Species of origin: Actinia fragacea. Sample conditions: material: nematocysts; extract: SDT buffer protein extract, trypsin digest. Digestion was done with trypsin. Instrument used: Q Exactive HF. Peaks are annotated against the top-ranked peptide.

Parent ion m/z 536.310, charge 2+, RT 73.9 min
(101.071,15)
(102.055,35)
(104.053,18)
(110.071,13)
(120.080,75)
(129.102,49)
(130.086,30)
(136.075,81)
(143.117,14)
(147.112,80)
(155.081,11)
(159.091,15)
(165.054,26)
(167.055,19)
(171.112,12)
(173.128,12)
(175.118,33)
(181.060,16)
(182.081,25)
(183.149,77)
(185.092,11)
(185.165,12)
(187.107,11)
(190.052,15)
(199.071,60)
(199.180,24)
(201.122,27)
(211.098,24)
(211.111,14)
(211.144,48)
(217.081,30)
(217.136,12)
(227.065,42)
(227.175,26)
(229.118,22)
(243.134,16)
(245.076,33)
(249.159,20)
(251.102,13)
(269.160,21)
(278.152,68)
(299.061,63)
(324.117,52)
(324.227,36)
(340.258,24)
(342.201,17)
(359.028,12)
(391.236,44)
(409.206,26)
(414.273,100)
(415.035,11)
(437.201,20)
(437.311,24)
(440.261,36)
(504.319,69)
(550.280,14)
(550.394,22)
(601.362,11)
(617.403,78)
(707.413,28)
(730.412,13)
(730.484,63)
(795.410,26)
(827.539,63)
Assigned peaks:
147.112  y1+
278.152  y2+
391.236  y3+
504.319  y4+
617.403  y5+
730.484  y6+
827.539  y7+
414.273  y7++
245.076  b2+
129.102  y1-H2O+
130.086  y1-NH3+
227.065  b2-H2O+
324.117  b3-H2O+
437.201  b4-H2O+
550.280  b5-H2O+
102.055  a1+
217.081  a2+
183.149  int PL-CO
199.180  int LL-CO
211.144  int PL
227.175  int LL
324.227  int PLL
340.258  int LLL
437.311  int PLLL
550.394  int PLLLL
104.053  imm. M
Candidates:
1. EDPLLLLMK - very high, 99%
Modifications: none | Chemical formula: C49H86N10O14S | Calculated monoisotopic mass: 1070.6046 Da | Protein: Transient receptor potential cation channel subfamily A member 1-like (LOC116295203, A0A6P8HTR2) | Location: 86-94 | Neutral mass: 1070.605 Da | Residues whose order the peaks leave open: E1-D2